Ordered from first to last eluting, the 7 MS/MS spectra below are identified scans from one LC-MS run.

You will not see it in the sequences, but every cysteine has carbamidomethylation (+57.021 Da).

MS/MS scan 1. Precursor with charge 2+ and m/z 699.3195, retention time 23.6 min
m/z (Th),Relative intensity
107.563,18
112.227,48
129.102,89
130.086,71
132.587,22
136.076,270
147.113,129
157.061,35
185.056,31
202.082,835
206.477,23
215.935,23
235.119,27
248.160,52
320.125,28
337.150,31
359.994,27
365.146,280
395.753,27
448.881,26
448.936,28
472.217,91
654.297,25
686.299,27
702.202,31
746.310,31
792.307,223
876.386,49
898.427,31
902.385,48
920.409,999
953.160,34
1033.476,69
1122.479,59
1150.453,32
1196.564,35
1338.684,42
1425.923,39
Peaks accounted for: 147.113 (y1 +K), 248.160 (y2 +T), 686.299 (y6), 920.409 (y8 +PH), 1196.564 (y10 +YI), 202.082 (b2 +SN), 365.146 (b3 +Y), 129.102 (y1-H2O), 130.086 (y1-NH3), 185.056 (b2-NH3), 337.150 (a3), 235.119 (int(PH)), 136.076 (immonium Y)
Assignment: SNYIPHSAEETK + a sodium ion in place of a proton (+21.982 Da) (site open)
How sure: very likely

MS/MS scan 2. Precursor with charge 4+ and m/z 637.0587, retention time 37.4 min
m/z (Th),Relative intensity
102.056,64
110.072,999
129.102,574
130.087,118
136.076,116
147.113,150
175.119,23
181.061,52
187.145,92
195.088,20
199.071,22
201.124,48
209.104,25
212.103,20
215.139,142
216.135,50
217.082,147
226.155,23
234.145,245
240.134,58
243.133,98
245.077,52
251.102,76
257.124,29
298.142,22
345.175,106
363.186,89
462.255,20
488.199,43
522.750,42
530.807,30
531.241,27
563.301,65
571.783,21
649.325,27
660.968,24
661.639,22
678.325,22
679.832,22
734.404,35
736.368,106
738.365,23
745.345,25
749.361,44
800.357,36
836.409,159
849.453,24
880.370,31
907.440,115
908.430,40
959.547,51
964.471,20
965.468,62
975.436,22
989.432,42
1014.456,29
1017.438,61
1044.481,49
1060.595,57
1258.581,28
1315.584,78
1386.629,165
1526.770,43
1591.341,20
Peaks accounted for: 147.113 (y1 +K), 234.145 (y2 +S), 363.186 (y3 +E), 462.255 (y4 +V), 563.301 (y5 +T), 678.325 (y6 +D), 749.361 (y7 +A), 836.409 (y8 +S), 907.440 (y9 +A), 1044.481 (y10 +H), 522.750 (y10²⁺), 1526.770 (y15), 245.077 (b2 +DE), 488.199 (b4 +KD), 880.370 (b8), 1017.438 (b9 +H), 1258.581 (b11 +LQ), 1315.584 (b12 +G), 1386.629 (b13 +A), 660.968 (b19³⁺), 129.102 (y1-H2O), 130.087 (y1-NH3), 216.135 (y2-H2O), 217.082 (a2), 345.175 (a3), 989.432 (a9), 195.088 (int(GH)), 201.124 (int(TV)), 209.104 (int(HA)), 257.124 (int(QGA)), 102.056 (immonium E), 110.072 (immonium H), 136.076 (immonium Y)
Assignment: DEKDYTAGHLQGAIHASADTVESK isolated at M+2
How sure: near certain
Calculated monoisotopic mass: 2542.1936 Da
Order not fixed by the main ion series: D1-E2, K3-D4, Y5-G8, L10-Q11

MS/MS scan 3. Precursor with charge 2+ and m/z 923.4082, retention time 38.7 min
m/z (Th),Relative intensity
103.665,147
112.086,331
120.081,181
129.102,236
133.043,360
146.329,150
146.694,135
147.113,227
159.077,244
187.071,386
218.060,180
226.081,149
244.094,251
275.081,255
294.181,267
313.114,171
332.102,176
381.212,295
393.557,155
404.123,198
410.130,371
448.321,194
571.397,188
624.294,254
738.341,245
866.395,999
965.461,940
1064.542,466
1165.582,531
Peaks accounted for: 147.113 (y1 +K), 294.181 (y2 +F), 381.212 (y3 +S), 624.294 (y5 +NE), 738.341 (y6 +N), 866.395 (y7 +Q), 965.461 (y8 +V), 1064.542 (y9 +V), 1165.582 (y10 +T), 187.071 (b2 +DA), 244.094 (b3 +G), 404.123 (b4 +C), 129.102 (y1-H2O), 226.081 (b3-H2O), 159.077 (a2), 218.060 (int(GC)), 275.081 (int(CN)), 332.102 (int(GCN)), 120.081 (immonium F), 133.043 (immonium C(cam))
Assignment: DAGCNYTVVQNNESFK
How sure: near certain
Calculated monoisotopic mass: 1844.7999 Da
Precursor mass error: +1.0 ppm
Order not fixed by the main ion series: D1-A2, N5-Y6, N12-E13

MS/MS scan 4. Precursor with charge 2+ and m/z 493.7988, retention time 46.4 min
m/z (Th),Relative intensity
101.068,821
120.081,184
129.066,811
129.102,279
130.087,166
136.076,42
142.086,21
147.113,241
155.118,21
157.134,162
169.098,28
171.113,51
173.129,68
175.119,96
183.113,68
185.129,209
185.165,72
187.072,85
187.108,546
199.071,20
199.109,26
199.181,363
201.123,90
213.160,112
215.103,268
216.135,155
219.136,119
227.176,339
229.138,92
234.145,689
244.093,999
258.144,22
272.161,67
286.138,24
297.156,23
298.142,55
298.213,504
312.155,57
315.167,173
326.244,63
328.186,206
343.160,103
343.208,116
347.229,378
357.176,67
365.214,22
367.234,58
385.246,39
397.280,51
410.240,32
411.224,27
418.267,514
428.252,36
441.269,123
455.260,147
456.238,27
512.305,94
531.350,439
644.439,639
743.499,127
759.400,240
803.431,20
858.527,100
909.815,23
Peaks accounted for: 147.113 (y1 +K), 234.145 (y2 +S), 347.229 (y3 +L), 418.267 (y4 +A), 531.350 (y5 +I), 644.439 (y6 +L), 743.499 (y7 +V), 858.527 (y8 +D), 129.066 (b2 +GA), 244.093 (b3 +D), 343.160 (b4 +V), 129.102 (y1-H2O), 130.087 (y1-NH3), 216.135 (y2-H2O), 315.167 (a4), 157.134 (int(IA-CO)), 173.129 (int(LS-CO)), 183.113 (int(LS-H2O)), 185.129 (int(IA)), 185.165 (int(VL-CO)), 187.072 (int(AD)), 187.108 (int(DV-CO)), 199.181 (int(LI-CO)), 201.123 (int(LS)), 213.160 (int(VL)), 215.103 (int(DV)), 227.176 (int(LI)), 272.161 (int(ALS)), 286.138 (int(ADV)), 298.213 (int(LIA)), 326.244 (int(VLI)), 328.186 (int(DVL)), 385.246 (int(IALS)), 397.280 (int(VLIA)), 441.269 (int(DVLI))
Assignment: GADVLIALSK
How sure: near certain
Calculated monoisotopic mass: 985.5808 Da
Precursor mass error: +2.3 ppm
Order not fixed by the main ion series: G1-A2

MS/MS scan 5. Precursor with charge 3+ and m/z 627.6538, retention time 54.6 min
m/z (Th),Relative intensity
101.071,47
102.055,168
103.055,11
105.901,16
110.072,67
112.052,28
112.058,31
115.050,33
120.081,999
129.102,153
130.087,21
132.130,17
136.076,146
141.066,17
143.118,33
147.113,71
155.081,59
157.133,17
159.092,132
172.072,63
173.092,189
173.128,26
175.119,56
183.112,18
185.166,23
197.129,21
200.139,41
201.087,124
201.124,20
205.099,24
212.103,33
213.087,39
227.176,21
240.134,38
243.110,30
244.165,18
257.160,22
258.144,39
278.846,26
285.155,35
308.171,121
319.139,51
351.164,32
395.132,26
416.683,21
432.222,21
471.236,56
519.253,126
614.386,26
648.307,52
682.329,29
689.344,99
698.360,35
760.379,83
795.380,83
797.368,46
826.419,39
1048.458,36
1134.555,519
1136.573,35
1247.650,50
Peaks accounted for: 147.113 (y1 +K), 689.344 (y7), 760.379 (y8 +A), 308.171 (b3 +AVH), 471.236 (b4 +Y), 698.360 (b6 +IN), 826.419 (b7 +Q), 129.102 (y1-H2O), 130.087 (y1-NH3), 258.144 (y2-H2O), 519.253 (y10-NH3²⁺), 143.118 (a2), 115.050 (int(GG)), 243.110 (int(NQ)), 285.155 (int(GIGG)), 101.071 (immonium Q), 102.055 (immonium E), 110.072 (immonium H), 120.081 (immonium F), 136.076 (immonium Y)
Assignment: AVHYINQFFAGIGGEEK isolated at M+1
How sure: very likely
Calculated monoisotopic mass: 1878.9264 Da
Order not fixed by the main ion series: A1-H3, I5-N6, G11-E16

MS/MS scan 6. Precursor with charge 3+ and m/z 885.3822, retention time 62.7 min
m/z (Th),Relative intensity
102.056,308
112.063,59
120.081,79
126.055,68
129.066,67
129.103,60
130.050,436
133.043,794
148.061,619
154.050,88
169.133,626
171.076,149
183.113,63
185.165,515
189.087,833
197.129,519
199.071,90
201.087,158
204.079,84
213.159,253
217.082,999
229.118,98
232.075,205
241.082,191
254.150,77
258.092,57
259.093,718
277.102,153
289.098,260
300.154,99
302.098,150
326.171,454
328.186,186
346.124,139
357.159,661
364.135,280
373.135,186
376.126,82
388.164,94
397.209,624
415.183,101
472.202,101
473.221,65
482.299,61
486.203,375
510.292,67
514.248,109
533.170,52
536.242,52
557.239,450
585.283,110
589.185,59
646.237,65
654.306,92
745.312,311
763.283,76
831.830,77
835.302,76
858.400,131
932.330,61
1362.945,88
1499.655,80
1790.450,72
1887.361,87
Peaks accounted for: 148.061 (y1 +E), 277.102 (y2 +E), 364.135 (y3 +S), 213.159 (b2 +VI), 328.186 (b3 +D), 514.248 (b5 +AD), 585.283 (b6 +A), 745.312 (b7 +C), 858.400 (b8 +I), 130.050 (y1-H2O), 259.093 (y2-H2O), 346.124 (y3-H2O), 185.165 (a2), 289.098 (int(CGA)), 300.154 (int(IDA)), 302.098 (int(DAD)), 326.171 (int(PVE)), 357.159 (int(VCP)), 373.135 (int(DADA)), 376.126 (int(SCGA)), 388.164 (int(CAGV)), 397.209 (int(PVEA)), 415.183 (int(IDAD)), 486.203 (int(CPVE)), 510.292 (int(PVEAI)), 102.056 (immonium E), 133.043 (immonium C(cam))
Assignment: VIDADACISCGACAGVCPVEAISEE isolated at M+1
How sure: very likely
Calculated monoisotopic mass: 2652.1176 Da
Order not fixed by the main ion series: V1-I2, A4-D5, S9-I22

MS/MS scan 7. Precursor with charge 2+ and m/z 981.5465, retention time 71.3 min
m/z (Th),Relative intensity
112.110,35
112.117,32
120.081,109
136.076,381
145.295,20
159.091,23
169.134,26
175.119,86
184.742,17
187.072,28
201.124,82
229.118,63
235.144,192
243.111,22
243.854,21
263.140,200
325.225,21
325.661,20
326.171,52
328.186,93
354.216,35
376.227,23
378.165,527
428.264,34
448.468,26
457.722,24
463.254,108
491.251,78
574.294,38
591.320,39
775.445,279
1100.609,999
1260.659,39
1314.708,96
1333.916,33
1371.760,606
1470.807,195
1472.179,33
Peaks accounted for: 175.119 (y1 +R), 428.264 (y4 +GPV), 591.320 (y5 +Y), 775.445 (y7 +AI), 1100.609 (y10 +PLD), 1371.760 (y13 +GTI), 263.140 (b2 +YV), 378.165 (b3 +D), 491.251 (b4 +I), 354.216 (y3-NH3), 574.294 (y5-NH3), 235.144 (a2), 463.254 (a4), 187.072 (int(DA)), 201.124 (int(DI-CO)), 229.118 (int(DI)), 326.171 (int(PLD)), 328.186 (int(VDI)), 136.076 (immonium Y)
Assignment: YVDIVGTIPLDAIYGPVR isolated at M+1
How sure: near certain
Calculated monoisotopic mass: 1960.0670 Da
Order not fixed by the main ion series: Y1-V2, G6-I8, P9-D11, A12-I13, G15-V17

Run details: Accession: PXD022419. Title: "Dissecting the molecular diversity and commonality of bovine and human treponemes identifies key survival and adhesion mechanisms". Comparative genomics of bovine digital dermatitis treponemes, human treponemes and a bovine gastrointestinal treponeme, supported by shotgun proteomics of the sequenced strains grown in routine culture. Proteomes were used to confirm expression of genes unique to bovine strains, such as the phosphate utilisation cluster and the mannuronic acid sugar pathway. Sample details: organism: Treponema pedis; material: cell pellet. The proteins had been digested by trypsin. Instrument of acquisition: Q Exactive.